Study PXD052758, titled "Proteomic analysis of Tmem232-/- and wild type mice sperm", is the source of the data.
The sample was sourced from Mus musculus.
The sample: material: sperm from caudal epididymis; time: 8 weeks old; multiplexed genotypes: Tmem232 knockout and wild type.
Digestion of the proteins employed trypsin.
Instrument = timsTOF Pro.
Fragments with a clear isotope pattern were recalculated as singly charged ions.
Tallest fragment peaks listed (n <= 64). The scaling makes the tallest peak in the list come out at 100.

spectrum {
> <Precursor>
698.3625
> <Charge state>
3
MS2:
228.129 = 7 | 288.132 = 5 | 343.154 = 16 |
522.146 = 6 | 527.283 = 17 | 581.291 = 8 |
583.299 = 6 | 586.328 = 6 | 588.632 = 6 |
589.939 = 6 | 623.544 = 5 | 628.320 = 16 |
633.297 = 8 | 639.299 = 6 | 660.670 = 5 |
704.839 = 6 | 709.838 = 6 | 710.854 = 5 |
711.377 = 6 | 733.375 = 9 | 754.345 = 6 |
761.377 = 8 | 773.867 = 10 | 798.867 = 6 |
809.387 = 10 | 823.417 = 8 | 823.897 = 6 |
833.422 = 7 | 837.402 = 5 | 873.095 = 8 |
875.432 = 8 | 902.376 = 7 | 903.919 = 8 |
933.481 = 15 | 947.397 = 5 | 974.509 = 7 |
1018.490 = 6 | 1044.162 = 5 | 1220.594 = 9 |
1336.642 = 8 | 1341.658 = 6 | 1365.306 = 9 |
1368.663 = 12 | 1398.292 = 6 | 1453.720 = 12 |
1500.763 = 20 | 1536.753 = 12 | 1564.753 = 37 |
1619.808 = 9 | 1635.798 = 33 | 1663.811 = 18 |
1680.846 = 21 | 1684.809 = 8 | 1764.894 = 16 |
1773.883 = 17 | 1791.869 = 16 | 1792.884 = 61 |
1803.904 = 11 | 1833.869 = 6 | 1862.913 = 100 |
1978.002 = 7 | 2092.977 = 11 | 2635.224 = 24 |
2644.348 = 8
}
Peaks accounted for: 733.375 [y12++] | 933.481 [y16++] | 228.129 [b2 +NI] | 343.154 [b3 +D] | 527.283 [b5 +LA] | 628.320 [b6 +T] | 1500.763 [b13] | 1663.811 [b14 +Y] | 1791.869 [b15 +Q] | 1862.913 [b16 +A] | 1619.808 [y14-H2O] | 823.417 [b14-H2O++] | 823.897 [b14-NH3++] | 1773.883 [b15-H2O]
Best match: NIDLATPLHHTWTYQALV
Confidence in the match: likely